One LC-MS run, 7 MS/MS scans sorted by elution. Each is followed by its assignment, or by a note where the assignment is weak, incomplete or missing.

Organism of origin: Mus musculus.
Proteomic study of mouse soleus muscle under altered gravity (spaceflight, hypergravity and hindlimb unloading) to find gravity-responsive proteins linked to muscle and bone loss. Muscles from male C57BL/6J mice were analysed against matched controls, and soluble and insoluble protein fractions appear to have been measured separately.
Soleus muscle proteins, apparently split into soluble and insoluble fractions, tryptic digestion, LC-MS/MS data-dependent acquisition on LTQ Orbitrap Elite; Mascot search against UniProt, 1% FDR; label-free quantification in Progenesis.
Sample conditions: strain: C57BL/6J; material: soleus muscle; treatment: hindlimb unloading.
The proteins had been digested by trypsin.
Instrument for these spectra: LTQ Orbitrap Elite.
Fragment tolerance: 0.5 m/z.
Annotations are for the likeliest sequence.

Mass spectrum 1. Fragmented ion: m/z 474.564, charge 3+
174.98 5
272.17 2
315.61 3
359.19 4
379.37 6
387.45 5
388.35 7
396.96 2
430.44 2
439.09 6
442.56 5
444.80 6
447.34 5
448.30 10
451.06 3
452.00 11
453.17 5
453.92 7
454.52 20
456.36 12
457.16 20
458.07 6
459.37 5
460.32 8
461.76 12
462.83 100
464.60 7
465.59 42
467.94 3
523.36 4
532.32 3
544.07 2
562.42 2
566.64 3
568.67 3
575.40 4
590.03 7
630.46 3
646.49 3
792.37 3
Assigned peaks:
mz,ion
174.98,y1
272.17,y2
359.19,y3
630.46,y5
562.42,b4
792.37,b6
532.32,b8^2
456.36,y4-H2O
457.16,y4-NH3
465.59,b7-H2O^2
458.07,y4-NH3+i
Best candidate: ERFETERN[+0.9840]SPR
Match probability: 0.90
Competing matches: ERFETER[+0.9840]NSPR [0.05]
Positional isomers that this scan does not fully resolve.
Share of listed intensity explained: 28%
Organism: Mus musculus
Stretches of unproven order: E1-E4, T5-E6, R7-N8

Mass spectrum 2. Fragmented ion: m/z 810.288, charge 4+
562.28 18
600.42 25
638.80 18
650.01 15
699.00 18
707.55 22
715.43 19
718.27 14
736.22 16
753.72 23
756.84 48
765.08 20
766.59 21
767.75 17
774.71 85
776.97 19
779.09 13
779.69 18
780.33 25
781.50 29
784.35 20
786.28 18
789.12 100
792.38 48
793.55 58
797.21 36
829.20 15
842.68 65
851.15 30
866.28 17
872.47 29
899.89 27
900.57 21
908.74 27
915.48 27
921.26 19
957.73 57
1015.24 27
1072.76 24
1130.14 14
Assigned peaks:
mz,ion
699.00,y11^2
842.68,y14^2
899.89,y15^2
600.42,y15^3
957.73,y16^2
638.80,y16^3
1015.24,y17^2
1072.76,y18^2
715.43,y18^3
1130.14,y19^2
792.38,y20^3
736.22,b6
765.08,y13-H3PO4^2
793.55,y14-H3PO4^2
851.15,y15-H3PO4^2
718.27,b6-H2O
Best candidate: QGYEEEEDDDDDDGDDDS[+79.9663]TEHVHQAHR
Match probability: 0.65
Competing matches: QGYEEEEDDDDDDGDDDST[+79.9663]EHVHQAHR [0.15]
Positional isomers that this scan does not fully resolve.

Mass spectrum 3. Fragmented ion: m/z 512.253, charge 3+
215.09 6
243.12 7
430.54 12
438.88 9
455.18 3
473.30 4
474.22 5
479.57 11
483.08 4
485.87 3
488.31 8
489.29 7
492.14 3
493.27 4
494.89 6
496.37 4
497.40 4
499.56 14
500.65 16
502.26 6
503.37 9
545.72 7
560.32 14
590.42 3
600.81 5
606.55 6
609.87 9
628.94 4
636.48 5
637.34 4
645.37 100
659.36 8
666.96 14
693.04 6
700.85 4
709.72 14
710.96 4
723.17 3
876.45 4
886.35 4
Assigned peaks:
mz,ion
560.32,y4
659.36,y5
666.96,y11^2
876.45,b8
488.31,b9^2
Best candidate: AMSK[+57.0215]ANSEVAQWR
Match probability: 0.20
Competing matches: AMSKANSE[+57.0215]VAQWR [0.10]
Positional isomers that this scan does not fully resolve.

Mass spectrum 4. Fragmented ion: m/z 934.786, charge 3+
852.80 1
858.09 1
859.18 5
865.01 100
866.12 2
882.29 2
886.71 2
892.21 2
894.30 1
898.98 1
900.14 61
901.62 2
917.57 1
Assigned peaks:
mz,ion
892.21,y27^3
Best candidate: [+57.0215]-AEPGTGSGDPAFGPGASESGTRRLSDLR
Match probability: 0.10
Competing matches: AEPGTGSGDPAFGPGASESGTRRLSD[+57.0215]LR [0.10]; AEPGTGSGDPAFGPGASE[+57.0215]SGTRRLSDLR [0.10]
Positional isomers that this scan does not fully resolve.

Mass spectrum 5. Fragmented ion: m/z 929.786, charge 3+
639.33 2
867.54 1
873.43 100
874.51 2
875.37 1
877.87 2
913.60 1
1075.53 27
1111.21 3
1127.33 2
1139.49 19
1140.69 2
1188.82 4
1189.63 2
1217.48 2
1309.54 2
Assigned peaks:
mz,ion
877.87,y20^2
1139.49,y27^2
1188.82,y28^2
1309.54,y31^2
873.43,y31^3
Best candidate: GIP[+15.9949]GAVGAP[+15.9949]GPAGASGDRGEAGAAGPSGPAGP[+15.9949]R
Match probability: 0.10
Competing matches: GIP[+15.9949]GAVGAP[+15.9949]GPAGASGDRGEAGAAGPSGP[+15.9949]AGPR [0.10]; GIP[+15.9949]GAVGAP[+15.9949]GPAGASGDRGEAGAAGP[+15.9949]SGPAGPR [0.10]; GIP[+15.9949]GAVGAP[+15.9949]GP[+15.9949]AGASGDRGEAGAAGPSGPAGPR [0.05]
Positional isomers that this scan does not fully resolve.

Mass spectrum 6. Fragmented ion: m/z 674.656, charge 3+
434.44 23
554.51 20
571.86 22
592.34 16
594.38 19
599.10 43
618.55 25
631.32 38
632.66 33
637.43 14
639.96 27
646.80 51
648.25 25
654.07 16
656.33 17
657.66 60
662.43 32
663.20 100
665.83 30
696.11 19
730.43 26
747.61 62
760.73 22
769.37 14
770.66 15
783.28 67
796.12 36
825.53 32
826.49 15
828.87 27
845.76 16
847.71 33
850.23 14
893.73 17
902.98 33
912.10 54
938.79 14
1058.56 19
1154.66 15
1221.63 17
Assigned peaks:
mz,ion
594.38,y4
554.51,y9^2
618.55,y10^2
747.61,y12^2
783.28,y13^2
847.71,y14^2
912.10,y15^2
769.37,b7-H2O
592.34,b11-H2O^2
Best candidate: QAEEAEEQANTNLSK[+57.0215]FR
Match probability: 0.35
Competing matches: none found

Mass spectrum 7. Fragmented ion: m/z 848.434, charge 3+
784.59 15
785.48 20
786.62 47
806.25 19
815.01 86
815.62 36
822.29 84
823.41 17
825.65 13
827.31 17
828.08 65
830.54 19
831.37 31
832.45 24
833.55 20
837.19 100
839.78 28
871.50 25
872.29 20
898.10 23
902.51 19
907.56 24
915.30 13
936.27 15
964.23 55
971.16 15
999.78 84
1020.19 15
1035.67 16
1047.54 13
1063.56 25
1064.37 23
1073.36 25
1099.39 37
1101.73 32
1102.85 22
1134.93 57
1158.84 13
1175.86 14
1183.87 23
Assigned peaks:
mz,ion
1047.54,y8
786.62,y12^2
815.01,y13^2
871.50,y14^2
999.78,y17^2
1063.56,y18^2
1099.39,y19^2
1134.93,y20^2
964.23,y16^2 or b17^2
Best candidate: QFAAQANAIGPWIQNKM[+57.0215]EEIAR
Match probability: 0.20
Competing matches: QFAAQANAIGPWIQNK[+57.0215]MEEIAR [0.20]; QFAAQANAIGPWIQNKME[+57.0215]EIAR [0.15]; QFAAQANAIGPWIQNKMEE[+57.0215]IAR [0.15]
Positional isomers that this scan does not fully resolve.